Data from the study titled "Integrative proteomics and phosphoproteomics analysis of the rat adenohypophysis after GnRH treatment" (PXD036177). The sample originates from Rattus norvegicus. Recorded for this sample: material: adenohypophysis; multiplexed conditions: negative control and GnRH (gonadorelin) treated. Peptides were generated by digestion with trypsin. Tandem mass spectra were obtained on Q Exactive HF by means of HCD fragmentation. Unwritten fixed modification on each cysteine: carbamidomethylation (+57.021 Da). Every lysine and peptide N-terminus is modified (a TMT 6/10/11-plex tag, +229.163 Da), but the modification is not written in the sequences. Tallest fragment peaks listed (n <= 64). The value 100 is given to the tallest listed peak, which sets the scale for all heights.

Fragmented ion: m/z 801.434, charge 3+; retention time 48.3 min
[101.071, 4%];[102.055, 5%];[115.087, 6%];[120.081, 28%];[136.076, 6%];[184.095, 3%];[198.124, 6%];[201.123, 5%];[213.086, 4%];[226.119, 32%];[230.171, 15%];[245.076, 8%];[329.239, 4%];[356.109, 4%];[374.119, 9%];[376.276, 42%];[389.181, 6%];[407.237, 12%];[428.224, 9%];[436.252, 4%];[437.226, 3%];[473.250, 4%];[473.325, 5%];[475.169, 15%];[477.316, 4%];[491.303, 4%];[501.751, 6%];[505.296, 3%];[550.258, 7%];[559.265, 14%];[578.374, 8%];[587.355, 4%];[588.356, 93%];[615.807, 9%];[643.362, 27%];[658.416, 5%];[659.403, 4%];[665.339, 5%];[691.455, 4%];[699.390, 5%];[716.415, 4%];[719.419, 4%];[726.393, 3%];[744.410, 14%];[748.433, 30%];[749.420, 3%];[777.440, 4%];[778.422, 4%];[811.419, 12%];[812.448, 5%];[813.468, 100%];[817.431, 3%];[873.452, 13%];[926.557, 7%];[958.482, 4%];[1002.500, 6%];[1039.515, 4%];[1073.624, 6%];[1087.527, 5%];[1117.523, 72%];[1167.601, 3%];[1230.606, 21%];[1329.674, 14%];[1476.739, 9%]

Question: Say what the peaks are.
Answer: 376.276 is y1, 491.303 is y2, 588.356 is y3, 716.415 is y4, 813.468 is y5, 407.237 is y5^2+, 926.557 is y6, 1073.624 is y7, 643.362 is b4, 744.410 is b5, 873.452 is b6, 1002.500 is b7, 1117.523 is b8, 1230.606 is b9, 1329.674 is b10, 1476.739 is b11, 699.390 is y4-NH3, 726.393 is b5-H2O, 198.124 is internal-PQ-CO, 213.086 is internal-PD, 226.119 is internal-PQ, 245.076 is internal-ED, 356.109 is internal-EED-H2O, 374.119 is internal-EED, 475.169 is internal-TEED, 101.071 is imm(Q), 102.055 is imm(E), 120.081 is imm(F), 230.171 is cleaved tag

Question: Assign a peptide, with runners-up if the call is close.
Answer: DQGLTEEDIVFLPQPDK
Assignment confidence: very strong
Runners-up: none in contention

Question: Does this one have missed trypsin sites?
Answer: No site was missed.

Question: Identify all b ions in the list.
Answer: b4, b5, b6, b7, b8, b9, b10 and b11.

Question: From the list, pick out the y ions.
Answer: y1, y2, y3, y4, y5, y6 and y7.